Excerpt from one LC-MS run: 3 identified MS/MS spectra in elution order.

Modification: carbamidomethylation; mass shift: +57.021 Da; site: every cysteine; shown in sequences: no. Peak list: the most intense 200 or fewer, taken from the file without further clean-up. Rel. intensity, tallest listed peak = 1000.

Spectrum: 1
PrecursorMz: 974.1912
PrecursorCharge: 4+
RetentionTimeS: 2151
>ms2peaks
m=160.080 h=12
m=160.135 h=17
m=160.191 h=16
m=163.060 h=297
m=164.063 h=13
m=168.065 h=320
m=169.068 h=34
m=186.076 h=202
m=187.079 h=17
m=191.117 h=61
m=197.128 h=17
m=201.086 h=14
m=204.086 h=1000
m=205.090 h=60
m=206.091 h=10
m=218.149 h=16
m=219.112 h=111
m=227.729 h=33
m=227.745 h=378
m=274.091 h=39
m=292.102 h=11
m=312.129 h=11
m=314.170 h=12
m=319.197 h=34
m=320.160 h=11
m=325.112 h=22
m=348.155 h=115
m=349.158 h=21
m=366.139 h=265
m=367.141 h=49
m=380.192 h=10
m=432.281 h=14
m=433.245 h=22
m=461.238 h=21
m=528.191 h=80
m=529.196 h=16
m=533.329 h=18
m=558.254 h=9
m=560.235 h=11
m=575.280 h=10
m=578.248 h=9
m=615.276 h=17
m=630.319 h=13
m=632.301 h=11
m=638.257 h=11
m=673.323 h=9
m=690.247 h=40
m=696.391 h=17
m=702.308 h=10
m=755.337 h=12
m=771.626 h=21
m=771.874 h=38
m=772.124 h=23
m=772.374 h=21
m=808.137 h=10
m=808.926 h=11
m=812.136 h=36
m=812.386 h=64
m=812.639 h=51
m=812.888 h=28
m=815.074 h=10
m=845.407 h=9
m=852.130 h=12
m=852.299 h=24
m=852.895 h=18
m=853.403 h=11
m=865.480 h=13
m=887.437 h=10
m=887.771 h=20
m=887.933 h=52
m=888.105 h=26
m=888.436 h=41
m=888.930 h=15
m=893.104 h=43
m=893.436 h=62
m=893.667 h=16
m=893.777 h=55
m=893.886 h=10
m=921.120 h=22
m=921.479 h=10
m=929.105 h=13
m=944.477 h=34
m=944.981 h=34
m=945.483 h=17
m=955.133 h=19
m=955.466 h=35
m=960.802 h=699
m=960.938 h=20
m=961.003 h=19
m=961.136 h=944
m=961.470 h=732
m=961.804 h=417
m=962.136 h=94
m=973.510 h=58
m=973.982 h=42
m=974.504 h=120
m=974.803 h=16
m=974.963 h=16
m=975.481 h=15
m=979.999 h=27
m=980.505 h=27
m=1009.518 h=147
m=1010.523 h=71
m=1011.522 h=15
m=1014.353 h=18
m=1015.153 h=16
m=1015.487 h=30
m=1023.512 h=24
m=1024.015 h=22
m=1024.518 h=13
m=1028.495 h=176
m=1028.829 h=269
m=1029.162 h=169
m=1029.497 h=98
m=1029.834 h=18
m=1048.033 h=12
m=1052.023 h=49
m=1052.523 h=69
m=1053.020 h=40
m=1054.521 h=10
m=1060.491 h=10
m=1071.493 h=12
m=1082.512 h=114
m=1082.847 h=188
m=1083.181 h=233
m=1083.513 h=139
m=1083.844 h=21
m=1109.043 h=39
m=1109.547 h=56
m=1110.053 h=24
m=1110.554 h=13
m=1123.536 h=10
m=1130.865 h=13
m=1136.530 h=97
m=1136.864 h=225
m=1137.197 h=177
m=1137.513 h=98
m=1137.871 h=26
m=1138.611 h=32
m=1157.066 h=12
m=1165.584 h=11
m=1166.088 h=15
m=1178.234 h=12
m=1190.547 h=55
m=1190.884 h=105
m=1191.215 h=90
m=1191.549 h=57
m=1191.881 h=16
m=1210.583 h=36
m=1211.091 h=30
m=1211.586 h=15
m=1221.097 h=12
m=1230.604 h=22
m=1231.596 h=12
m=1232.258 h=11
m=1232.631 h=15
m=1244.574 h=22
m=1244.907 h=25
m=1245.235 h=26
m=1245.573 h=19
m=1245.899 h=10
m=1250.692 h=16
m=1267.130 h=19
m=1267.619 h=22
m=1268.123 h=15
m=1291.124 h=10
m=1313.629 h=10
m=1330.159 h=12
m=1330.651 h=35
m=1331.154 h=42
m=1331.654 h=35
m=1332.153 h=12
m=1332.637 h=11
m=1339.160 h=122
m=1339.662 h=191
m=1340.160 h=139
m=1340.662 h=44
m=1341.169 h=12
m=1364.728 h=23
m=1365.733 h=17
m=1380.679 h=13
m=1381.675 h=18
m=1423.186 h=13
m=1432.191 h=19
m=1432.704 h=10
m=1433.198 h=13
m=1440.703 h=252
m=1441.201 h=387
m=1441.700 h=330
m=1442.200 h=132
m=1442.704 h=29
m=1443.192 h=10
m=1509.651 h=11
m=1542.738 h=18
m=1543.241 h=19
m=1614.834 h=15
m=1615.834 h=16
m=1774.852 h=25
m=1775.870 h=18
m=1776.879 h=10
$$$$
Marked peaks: 168.065 = ox HexNAc-2H2O; 169.068 = ox HexNAc-2H2O+i; 186.076 = ox HexNAc-H2O; 187.079 = ox HexNAc-H2O+i; 191.117 = a2; 201.086 = int(AE); 204.086 = ox HexNAc; 205.090 = ox HexNAc+i; 206.091 = ox HexNAc+2i; 218.149 = y2; 219.112 = b2; 314.170 = int(AEI); 319.197 = y3; 320.160 = a3; 348.155 = b3; 349.158 = b3+i; 366.139 = ox HexHexNAc; 367.141 = ox HexHexNAc+i; 432.281 = y4; 433.245 = a4; 461.238 = b4; 528.191 = ox Hex2HexNAc; 529.196 = ox Hex2HexNAc+i; 533.329 = y5; 578.248 = int(PSEYT); 615.276 = b6-NH3; 632.301 = b6; 696.391 = y6; 771.626 = Y2^4; 771.874 = Y2^4+i; 772.124 = Y2^4+2i; 772.374 = Y2^4+3i; 812.136 = Y3^4; 812.386 = Y3^4+i; 812.639 = Y3^4+2i; 812.888 = Y3^4+3i; 887.933 = y15^2; 888.436 = y15^2+i; 888.930 = y15^2+2i; 893.104 = Y0^3; 893.436 = Y0^3+i; 893.777 = Y0^3+2i; 944.477 = y16^2; 944.981 = y16^2+i; 945.483 = y16^2+2i; 960.802 = Y1^3; 961.136 = Y1^3+i; 961.470 = Y1^3+2i; 961.804 = Y1^3+3i; 979.999 = y17^2; 980.505 = y17^2+i; 1009.518 = y9; 1010.523 = y9+i; 1011.522 = y9+2i; 1023.512 = y18^2; 1024.015 = y18^2+i; 1024.518 = y18^2+2i; 1028.495 = Y2^3; 1028.829 = Y2^3+i; 1029.162 = Y2^3+2i; 1029.497 = Y2^3+3i; 1052.023 = y19^2; 1052.523 = y19^2+i; 1053.020 = y19^2+2i; 1082.512 = Y3^3; 1082.847 = Y3^3+i; 1083.181 = Y3^3+2i; 1083.513 = Y3^3+3i; 1109.043 = y20^2; 1109.547 = y20^2+i; 1110.053 = y20^2+2i; 1110.554 = y20^2+3i; 1136.530 = Y4^3; 1136.864 = Y4^3+i; 1137.197 = Y4^3+2i; 1157.066 = y21-NH3^2; 1165.584 = y21^2; 1166.088 = y21^2+i; 1190.547 = Y5^3; 1190.884 = Y5^3+i; 1191.215 = Y5^3+2i; 1191.549 = Y5^3+3i; 1221.097 = y22-H2O^2; 1250.692 = y11; 1339.160 = Y0^2; 1339.662 = Y0^2+i; 1340.160 = Y0^2+2i; 1340.662 = Y0^2+3i; 1364.728 = y12; 1365.733 = y12+i; 1440.703 = Y1^2; 1441.201 = Y1^2+i; 1441.700 = Y1^2+2i; 1442.200 = Y1^2+3i; 1614.834 = y14; 1615.834 = y14+i; 1774.852 = y15; 1775.870 = y15+i; 1776.879 = y15+2i
Peptide call: FAEINGSALCSYNIKPSEYTLTAK with an N-glycan of about 1216 Da, composition not settled
How sure: 90%

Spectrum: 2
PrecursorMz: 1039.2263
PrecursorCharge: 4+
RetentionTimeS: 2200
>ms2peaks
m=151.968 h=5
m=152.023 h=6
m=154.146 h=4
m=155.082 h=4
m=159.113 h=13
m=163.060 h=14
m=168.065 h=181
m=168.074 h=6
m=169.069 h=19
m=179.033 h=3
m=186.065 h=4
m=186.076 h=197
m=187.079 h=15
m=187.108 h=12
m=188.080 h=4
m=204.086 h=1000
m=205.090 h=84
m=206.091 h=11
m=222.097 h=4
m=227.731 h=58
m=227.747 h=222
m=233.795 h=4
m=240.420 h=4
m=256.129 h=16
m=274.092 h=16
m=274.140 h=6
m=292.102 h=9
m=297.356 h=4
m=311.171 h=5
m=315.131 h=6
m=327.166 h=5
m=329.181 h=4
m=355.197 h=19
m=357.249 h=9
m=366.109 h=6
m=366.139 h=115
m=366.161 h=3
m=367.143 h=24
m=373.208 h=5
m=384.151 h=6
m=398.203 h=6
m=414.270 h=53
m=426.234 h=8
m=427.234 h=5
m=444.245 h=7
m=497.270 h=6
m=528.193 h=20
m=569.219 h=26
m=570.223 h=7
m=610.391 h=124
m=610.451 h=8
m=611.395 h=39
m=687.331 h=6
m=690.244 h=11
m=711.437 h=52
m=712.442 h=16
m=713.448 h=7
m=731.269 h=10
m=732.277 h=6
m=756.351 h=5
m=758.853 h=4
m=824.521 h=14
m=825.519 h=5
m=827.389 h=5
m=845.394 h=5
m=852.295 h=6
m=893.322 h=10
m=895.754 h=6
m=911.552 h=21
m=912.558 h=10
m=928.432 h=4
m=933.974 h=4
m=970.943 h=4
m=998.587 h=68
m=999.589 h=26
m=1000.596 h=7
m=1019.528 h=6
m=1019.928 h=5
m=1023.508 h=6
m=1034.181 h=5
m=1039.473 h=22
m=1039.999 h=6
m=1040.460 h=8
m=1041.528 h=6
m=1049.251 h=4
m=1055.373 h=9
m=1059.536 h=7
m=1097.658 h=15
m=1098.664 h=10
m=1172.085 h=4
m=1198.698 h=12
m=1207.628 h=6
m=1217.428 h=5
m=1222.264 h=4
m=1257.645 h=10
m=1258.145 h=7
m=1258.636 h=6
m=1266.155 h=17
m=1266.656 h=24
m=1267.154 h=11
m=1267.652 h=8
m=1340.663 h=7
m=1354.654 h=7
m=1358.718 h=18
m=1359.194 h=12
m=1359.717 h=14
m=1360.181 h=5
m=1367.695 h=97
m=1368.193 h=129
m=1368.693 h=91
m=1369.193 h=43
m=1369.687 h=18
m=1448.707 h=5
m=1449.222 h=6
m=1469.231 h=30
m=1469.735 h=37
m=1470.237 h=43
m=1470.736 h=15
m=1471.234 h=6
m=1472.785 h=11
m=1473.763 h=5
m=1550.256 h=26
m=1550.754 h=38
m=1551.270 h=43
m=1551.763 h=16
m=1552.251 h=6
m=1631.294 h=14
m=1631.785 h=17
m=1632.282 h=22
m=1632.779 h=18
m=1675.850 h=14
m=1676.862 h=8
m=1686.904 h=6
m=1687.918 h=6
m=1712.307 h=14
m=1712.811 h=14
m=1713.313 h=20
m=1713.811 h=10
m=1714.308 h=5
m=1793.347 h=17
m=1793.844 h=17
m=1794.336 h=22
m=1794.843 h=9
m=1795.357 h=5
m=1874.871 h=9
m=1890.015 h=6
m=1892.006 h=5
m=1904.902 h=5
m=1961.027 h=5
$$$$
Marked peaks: 155.082 = int(GP); 159.113 = a2; 168.065 = ox HexNAc-2H2O; 169.069 = ox HexNAc-2H2O+i; 186.076 = ox HexNAc-H2O; 187.079 = ox HexNAc-H2O+i; 187.108 = b2; 204.086 = ox HexNAc; 205.090 = ox HexNAc+i; 206.091 = ox HexNAc+2i; 256.129 = b3-H2O; 274.140 = int(VSS); 311.171 = int(TLN-H2O); 315.131 = int(AAGD); 329.181 = int(TLN); 355.197 = b4-H2O; 366.139 = ox HexHexNAc; 367.143 = ox HexHexNAc+i; 373.208 = int(SATL); 414.270 = y4; 528.193 = ox Hex2HexNAc; 610.391 = y6; 611.395 = y6+i; 711.437 = y7; 712.442 = y7+i; 713.448 = y7+2i; 824.521 = y8; 825.519 = y8+i; 911.552 = y9; 912.558 = y9+i; 998.587 = y10; 999.589 = y10+i; 1000.596 = y10+2i; 1097.658 = y11; 1098.664 = y11+i; 1198.698 = y12; 1266.155 = Y0^2; 1266.656 = Y0^2+i; 1267.154 = Y0^2+2i; 1267.652 = Y0^2+3i; 1358.718 = y13; 1359.717 = y13+i; 1367.695 = Y1^2; 1368.193 = Y1^2+i; 1368.693 = Y1^2+2i; 1369.193 = Y1^2+3i; 1469.231 = Y2^2; 1469.735 = Y2^2+i; 1470.237 = Y2^2+2i; 1470.736 = Y2^2+3i; 1472.785 = y14; 1550.256 = Y3^2; 1550.754 = Y3^2+i; 1631.294 = Y4^2; 1631.785 = Y4^2+i; 1632.282 = Y4^2+2i; 1632.779 = Y4^2+3i; 1712.307 = Y5^2; 1712.811 = Y5^2+i; 1713.313 = Y5^2+2i; 1713.811 = Y5^2+3i
Peptide call: SVSVAAGDSATLN(+1622.58)CTVSSLTPVGPIK
How sure: 90%
Mods: an N-glycan of composition HexNAc4Hex5 on N13
Mass error: -0.1 ppm
Bonds covered: 11 of 25

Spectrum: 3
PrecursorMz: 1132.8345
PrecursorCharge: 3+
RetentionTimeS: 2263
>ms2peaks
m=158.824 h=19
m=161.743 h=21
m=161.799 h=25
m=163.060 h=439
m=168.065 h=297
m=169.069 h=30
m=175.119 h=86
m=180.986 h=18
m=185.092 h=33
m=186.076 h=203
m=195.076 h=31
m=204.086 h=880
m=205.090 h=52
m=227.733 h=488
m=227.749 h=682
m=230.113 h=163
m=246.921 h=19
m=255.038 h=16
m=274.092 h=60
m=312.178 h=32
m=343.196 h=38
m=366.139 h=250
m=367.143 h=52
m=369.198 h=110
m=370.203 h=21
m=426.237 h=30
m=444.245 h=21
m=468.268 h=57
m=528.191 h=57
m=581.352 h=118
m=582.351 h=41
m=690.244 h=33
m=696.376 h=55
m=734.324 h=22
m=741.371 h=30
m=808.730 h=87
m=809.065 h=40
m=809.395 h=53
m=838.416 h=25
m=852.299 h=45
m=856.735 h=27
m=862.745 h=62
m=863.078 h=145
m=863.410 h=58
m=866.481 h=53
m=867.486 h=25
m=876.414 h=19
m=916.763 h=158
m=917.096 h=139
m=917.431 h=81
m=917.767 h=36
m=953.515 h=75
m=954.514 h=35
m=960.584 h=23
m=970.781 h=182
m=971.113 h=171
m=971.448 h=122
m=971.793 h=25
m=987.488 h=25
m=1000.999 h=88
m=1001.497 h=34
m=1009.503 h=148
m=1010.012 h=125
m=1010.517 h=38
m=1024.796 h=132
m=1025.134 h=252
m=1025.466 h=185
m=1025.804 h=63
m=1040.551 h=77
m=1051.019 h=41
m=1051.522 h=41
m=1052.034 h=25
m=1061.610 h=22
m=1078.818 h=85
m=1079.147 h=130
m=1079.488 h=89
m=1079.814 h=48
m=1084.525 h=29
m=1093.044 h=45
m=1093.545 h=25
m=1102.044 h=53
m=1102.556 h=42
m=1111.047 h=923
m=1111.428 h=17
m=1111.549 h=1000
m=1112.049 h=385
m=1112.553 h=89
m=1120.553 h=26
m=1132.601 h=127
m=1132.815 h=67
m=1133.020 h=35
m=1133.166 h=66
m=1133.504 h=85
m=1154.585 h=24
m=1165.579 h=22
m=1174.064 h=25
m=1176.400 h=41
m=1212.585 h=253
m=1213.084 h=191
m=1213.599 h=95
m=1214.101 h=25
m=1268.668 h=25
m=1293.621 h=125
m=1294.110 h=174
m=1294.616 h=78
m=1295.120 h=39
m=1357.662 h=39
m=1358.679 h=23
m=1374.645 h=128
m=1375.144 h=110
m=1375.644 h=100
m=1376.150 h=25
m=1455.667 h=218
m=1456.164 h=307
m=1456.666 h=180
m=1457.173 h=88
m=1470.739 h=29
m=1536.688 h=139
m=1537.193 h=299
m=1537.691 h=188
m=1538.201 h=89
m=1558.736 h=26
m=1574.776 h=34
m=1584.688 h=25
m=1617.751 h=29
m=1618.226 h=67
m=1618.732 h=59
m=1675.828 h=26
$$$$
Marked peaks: 168.065 = ox HexNAc-2H2O; 169.069 = ox HexNAc-2H2O+i; 175.119 = y1; 186.076 = ox HexNAc-H2O; 204.086 = ox HexNAc; 205.090 = ox HexNAc+i; 230.113 = b2; 312.178 = y2; 343.196 = b3; 366.139 = ox HexHexNAc; 367.143 = ox HexHexNAc+i; 369.198 = y3; 370.203 = y3+i; 426.237 = b4-H2O; 444.245 = b4; 468.268 = y4; 528.191 = ox Hex2HexNAc; 581.352 = y5; 582.351 = y5+i; 696.376 = y6; 734.324 = b6-NH3; 808.730 = Y2^3; 809.065 = Y2^3+i; 809.395 = Y2^3+2i; 838.416 = y15^2; 862.745 = Y3^3; 863.078 = Y3^3+i; 863.410 = Y3^3+2i; 866.481 = y8; 867.486 = y8+i; 916.763 = Y4^3; 917.096 = Y4^3+i; 917.431 = Y4^3+2i; 917.767 = Y4^3+3i; 953.515 = y9; 954.514 = y9+i; 970.781 = Y5^3; 971.113 = Y5^3+i; 971.448 = Y5^3+2i; 1009.503 = Y0^2; 1010.012 = Y0^2+i; 1010.517 = Y0^2+2i; 1040.551 = y10; 1111.047 = Y1^2; 1111.549 = Y1^2+i; 1112.049 = Y1^2+2i; 1112.553 = Y1^2+3i; 1154.585 = y11; 1212.585 = Y2^2; 1213.084 = Y2^2+i; 1293.621 = Y3^2; 1374.645 = Y4^2; 1375.144 = Y4^2+i; 1375.644 = Y4^2+2i; 1376.150 = Y4^2+3i; 1455.667 = Y5^2; 1456.164 = Y5^2+i; 1456.666 = Y5^2+2i; 1457.173 = Y5^2+3i; 1574.776 = y14; 1675.828 = y15
Peptide call: TQLTCFLN(+1378.48)SSGIDIVGHR
How sure: 90%
Mods: an N-glycan of composition HexNAc2Hex6 on N8
Mass error: +0.3 ppm
Bonds covered: 13 of 17

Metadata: Protease used: trypsin. Note that fragmentation was by HCD.